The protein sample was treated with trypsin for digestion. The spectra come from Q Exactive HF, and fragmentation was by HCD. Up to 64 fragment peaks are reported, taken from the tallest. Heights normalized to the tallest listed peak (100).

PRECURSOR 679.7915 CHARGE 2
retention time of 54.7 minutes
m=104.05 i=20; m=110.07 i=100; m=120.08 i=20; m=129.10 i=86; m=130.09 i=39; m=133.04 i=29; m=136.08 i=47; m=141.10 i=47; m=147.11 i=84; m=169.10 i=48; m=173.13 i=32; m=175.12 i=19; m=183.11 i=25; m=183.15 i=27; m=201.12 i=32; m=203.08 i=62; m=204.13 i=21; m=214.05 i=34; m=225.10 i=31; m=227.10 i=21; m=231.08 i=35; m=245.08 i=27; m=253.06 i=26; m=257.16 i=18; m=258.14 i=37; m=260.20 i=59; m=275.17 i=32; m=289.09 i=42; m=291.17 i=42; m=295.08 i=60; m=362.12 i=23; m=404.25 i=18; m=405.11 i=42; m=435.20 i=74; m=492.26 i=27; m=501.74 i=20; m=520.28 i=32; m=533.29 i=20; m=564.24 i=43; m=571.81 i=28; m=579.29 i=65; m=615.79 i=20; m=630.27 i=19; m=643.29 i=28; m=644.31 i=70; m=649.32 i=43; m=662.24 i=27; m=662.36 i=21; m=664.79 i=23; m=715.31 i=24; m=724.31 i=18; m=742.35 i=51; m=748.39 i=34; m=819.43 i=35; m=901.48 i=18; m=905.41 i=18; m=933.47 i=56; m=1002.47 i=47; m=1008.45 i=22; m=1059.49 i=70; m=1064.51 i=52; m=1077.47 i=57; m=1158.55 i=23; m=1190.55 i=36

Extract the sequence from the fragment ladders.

The precursor has m/z 679.7915 and charge 2+, which gives a neutral mass of 1357.568 Da.

With water plus a proton (19.018) as the starting point, the y ladder from the C-terminus reads:
y1 147.11: +128.09 = K
y2 260.20: +113.09 = L/I
y4 520.28: +260.08 = possibly E + M (order not shown)
y5 649.32: +129.04 = E
y6 748.39: +99.07 = V
y7 819.43: +71.04 = A
y8 933.47: +114.04 = N
y9 1064.51: +131.04 = M
Going from the last y ion to the whole peptide (MH+): 294.07 = a mass that would fit M(+15.99) + M(+15.99)

Putting the steps together: (294.07 Da)MNAVE(260.08 Da)LK. This is not a full sequence. L = Leu or Ile.

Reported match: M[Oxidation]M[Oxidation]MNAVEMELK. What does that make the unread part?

294.07 Da is M[Oxidation]M[Oxidation], whose residues add up to 294.071.
260.08 Da is ME, whose residues add up to 260.083.
The peptide's calculated mass is 1357.575 Da.

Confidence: very high
Ions assigned:
129.10 → y(1)-H2O
147.11 → y(1)
295.08 → b(2)
260.20 → y(2)
933.47 → y(8)
1064.51 → y(9)
649.32 → y(5)
130.09 → y(1)-NH3
231.08 → b(2)-CH4SO
819.43 → y(7)
748.39 → y(6)
520.28 → y(4)
362.12 → b(3)-CH4SO
104.05 → M immonium